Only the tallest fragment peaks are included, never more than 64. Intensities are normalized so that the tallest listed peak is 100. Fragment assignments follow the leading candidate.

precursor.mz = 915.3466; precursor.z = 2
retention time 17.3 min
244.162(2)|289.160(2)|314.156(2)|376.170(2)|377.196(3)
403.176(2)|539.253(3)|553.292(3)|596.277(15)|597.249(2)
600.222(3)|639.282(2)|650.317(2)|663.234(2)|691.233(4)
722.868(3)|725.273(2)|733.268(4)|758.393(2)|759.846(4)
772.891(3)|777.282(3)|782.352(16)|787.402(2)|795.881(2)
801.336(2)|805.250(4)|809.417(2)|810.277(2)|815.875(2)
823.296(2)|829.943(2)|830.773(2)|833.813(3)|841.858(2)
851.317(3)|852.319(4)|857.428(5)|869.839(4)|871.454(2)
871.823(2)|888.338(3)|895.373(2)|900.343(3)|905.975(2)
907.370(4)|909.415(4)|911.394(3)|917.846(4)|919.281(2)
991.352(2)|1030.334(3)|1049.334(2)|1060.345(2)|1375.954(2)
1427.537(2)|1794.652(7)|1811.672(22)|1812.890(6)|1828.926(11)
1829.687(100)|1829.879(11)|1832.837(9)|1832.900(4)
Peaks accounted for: 1829.69 precursor | 782.35 y6 | 596.28 y5 | 805.25 b6 | 539.25 y4 | 777.28 y12-NH3 2+ | 911.39 y7 | 289.16 y2
Peptide candidates:
* VC[Carbamidomethyl]GWYDNEWGYSNR + an aluminium ion in place of three protons (+23.958 Da) (site open): 40%
Precursor neutral mass: 1828.679 Da

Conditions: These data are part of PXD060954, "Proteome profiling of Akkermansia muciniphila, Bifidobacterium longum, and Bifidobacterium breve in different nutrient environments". Source species: Akkermansia muciniphila ATCC BAA-835. Sample details: strain: ATCC BAA-835; treatment: monoculture; medium: BHI base medium; material: cell pellet; time: 24 h. Enzyme used for proteolysis: trypsin. Instrument of acquisition: timsTOF Pro.